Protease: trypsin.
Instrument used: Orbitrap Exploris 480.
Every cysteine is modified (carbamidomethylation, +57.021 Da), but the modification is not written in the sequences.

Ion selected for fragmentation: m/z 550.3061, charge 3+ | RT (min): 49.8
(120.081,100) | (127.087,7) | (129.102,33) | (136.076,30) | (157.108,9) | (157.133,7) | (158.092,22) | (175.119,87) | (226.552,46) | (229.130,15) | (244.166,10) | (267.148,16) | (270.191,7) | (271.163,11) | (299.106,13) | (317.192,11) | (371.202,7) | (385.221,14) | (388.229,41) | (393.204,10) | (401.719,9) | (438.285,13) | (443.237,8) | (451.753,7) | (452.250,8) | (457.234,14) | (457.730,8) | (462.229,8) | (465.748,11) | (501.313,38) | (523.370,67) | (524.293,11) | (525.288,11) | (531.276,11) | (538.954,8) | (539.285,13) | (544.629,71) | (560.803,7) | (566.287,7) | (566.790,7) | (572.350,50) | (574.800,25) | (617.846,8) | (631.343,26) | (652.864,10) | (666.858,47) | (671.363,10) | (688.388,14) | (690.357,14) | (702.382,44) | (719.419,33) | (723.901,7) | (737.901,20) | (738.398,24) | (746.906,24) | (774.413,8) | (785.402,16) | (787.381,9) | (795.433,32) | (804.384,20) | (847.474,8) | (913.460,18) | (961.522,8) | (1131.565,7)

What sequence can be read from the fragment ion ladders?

For precursor m/z 550.3061 and charge 3+: neutral mass 1647.896 Da.

The y-ion series, read from the C-terminus, with a start of 19.018 (water plus a proton):
y1 175.119: +156.101 = R
y3 317.192: +142.073 = possibly A + A
y4 388.229: +71.037 = A
y5 501.313: +113.084 = L/I
y6 572.350: +71.037 = A
y7 719.419: +147.069 = F
y8 847.474: +128.055 = Q
y9 961.522: +114.048 = N
Subtract the last y ion from the whole peptide (MH+): 687.38 = a gap (residues unknown)

Start at 1.007 (a proton) and follow the b series from the N-terminus:
b2 270.191: +269.184 = a gap (could be L/I + R, in either order)
b3 385.221: +115.030 = D
b5 688.388: +303.167 = a gap (could be F + R, in either order)

These steps get as far as (269.184 Da)D(303.167 Da)NQFALA(142.073 Da)R, leaving the gaps open. Any L could be I.

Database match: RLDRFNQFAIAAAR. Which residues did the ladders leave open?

RL accounts for the 269.184 gap (calc. 269.185).
RF accounts for the 303.167 gap (calc. 303.170).
AA accounts for the 142.073 gap (calc. 142.074).
Peptide mass: 1647.896 Da (calculated).

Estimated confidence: 99%
Ion assignments:
imm. F	120.081
b2-NH3(2+)	127.087
y1-H2O	157.108
y1-NH3	158.092
y1	175.119
y2-NH3	229.130
b2	270.191
b4(2+)	271.163
y3	317.192
y4-NH3	371.202
b3	385.221
y4	388.229
b6-NH3(2+)	393.204
b6(2+)	401.719
b7-NH3(2+)	457.234
b7(2+)	465.748
y5	501.313
b4-NH3	524.293
b8(2+)	539.285
precursor-NH3(3+)	544.629
b9-NH3(2+)	566.287
b9-NH3(2+) isotope	566.790
y6	572.350
b9(2+)	574.800
b10(2+)	631.343
b11(2+)	666.858
b5-NH3	671.363
b5	688.388
y12(2+)	690.357
b12(2+)	702.382
y7	719.419
b13(2+)	737.901
b13(2+) isotope	738.398
y13(2+)	746.906
b6-NH3	785.402
y8	847.474
b7-NH3	913.460
y9	961.522
b9-NH3	1131.565